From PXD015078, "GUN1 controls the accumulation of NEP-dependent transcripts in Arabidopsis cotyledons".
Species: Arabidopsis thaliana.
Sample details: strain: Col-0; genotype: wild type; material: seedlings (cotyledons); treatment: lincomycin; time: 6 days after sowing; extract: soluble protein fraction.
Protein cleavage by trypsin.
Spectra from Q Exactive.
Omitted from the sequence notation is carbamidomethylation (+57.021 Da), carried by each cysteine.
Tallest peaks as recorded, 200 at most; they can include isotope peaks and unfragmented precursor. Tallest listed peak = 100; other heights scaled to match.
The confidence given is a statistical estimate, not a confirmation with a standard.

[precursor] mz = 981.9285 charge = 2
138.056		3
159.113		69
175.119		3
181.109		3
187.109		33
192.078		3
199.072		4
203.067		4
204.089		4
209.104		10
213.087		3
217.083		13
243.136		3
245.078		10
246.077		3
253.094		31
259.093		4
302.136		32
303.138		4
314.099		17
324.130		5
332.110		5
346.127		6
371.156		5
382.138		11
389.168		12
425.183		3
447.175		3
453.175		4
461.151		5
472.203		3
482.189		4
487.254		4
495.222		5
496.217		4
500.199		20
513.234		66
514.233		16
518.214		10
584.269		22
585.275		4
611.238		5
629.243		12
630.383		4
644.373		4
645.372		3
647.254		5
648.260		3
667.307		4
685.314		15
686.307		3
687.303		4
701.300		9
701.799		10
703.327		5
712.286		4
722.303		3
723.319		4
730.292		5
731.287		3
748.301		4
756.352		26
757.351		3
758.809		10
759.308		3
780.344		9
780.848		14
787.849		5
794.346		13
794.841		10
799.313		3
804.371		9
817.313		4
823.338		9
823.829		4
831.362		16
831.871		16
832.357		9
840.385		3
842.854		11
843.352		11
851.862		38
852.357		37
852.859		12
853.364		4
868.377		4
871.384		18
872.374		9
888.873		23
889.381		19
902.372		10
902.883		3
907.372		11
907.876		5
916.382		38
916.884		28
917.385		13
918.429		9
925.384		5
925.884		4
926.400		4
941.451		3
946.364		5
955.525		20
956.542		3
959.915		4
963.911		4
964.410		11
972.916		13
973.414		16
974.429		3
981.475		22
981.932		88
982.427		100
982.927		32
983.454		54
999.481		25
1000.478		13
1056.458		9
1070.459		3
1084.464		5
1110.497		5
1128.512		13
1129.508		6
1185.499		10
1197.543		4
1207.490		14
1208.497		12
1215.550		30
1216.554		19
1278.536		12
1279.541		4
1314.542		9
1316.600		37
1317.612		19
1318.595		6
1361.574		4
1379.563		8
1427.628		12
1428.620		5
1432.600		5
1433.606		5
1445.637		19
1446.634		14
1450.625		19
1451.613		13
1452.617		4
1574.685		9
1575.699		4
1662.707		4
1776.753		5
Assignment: SVDSEETSEKDATAHDEL
How sure: almost certain, 99%
Other possibilities: none in contention
Modifications: none
Formula: C78H123N21O38
Precursor error: +4.4 ppm
Intensity explained: 78%
Bonds covered: 16 of 17
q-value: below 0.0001
From protein: Calreticulin-2 (CRT2, Q38858)
Residues: 407-424
Peak identities:
m/z 159.113: a2
m/z 181.109: int AH-CO
m/z 187.109: b2
m/z 199.072: int SE-H2O
m/z 203.067: int DS
m/z 209.104: int AH
m/z 217.083: int SE
m/z 243.136: y2-H2O
m/z 245.078: int DE
m/z 253.094: int HD
m/z 259.093: int EE
m/z 302.136: b3
m/z 303.138: b3 M+1
m/z 314.099: int DSE-H2O
m/z 324.130: int AHD
m/z 332.110: int DSE
m/z 346.127: int SEE
m/z 371.156: b4-H2O
m/z 382.138: int HDE
m/z 389.168: b4
m/z 447.175: int SEET
m/z 453.175: int AHDE
m/z 461.151: int DSEE
m/z 495.222: y4-H2O
m/z 500.199: b5-H2O
m/z 513.234: y4
m/z 514.233: y4 M+1
m/z 518.214: b5
m/z 584.269: y5
m/z 585.275: y5 M+1
m/z 629.243: b6-H2O
m/z 647.254: b6
m/z 648.260: b6 M+1
m/z 667.307: y6-H2O
m/z 685.314: y6
m/z 723.319: y13 2+
m/z 730.292: b7-H2O
m/z 748.301: b7
m/z 756.352: y7
m/z 757.351: y7 M+1
m/z 787.849: y14 2+
m/z 794.346: b15 2+
m/z 794.841: b15 2+ M+1
m/z 817.313: b8-H2O
m/z 831.362: y15 2+
m/z 831.871: y15 2+ M+1
m/z 842.854: b16-H2O 2+
m/z 843.352: b16-H2O 2+ M+1
m/z 851.862: b16 2+
m/z 852.357: b16 2+ M+1
m/z 852.859: b16 2+ M+2
m/z 853.364: b16 2+ M+3
m/z 871.384: y8
m/z 888.873: y16 2+
m/z 889.381: y16 2+ M+1
m/z 907.372: b17-H2O 2+
m/z 907.876: b17-H2O 2+ M+1
m/z 916.382: b17 2+
m/z 916.884: b17 2+ M+1
m/z 917.385: b17 2+ M+2
m/z 946.364: b9-H2O
m/z 972.916: precursor-H2O 2+
m/z 973.414: precursor-H2O 2+ M+1
m/z 981.932: precursor 2+
m/z 982.427: precursor 2+ M+1
m/z 982.927: precursor 2+ M+2
m/z 999.481: y9
m/z 1000.478: y9 M+1
m/z 1110.497: y10-H2O
m/z 1128.512: y10
m/z 1129.508: y10 M+1
m/z 1197.543: y11-H2O
m/z 1207.490: b11
m/z 1208.497: b11 M+1
m/z 1215.550: y11
m/z 1216.554: y11 M+1
m/z 1278.536: b12
m/z 1279.541: b12 M+1
m/z 1316.600: y12
m/z 1317.612: y12 M+1
m/z 1361.574: b13-H2O
m/z 1379.563: b13
m/z 1427.628: y13-H2O
m/z 1428.620: y13-H2O M+1
m/z 1432.600: b14-H2O
m/z 1433.606: b14-NH3
m/z 1445.637: y13
m/z 1446.634: y13 M+1
m/z 1450.625: b14
m/z 1574.685: y14
m/z 1575.699: y14 M+1
m/z 1776.753: y16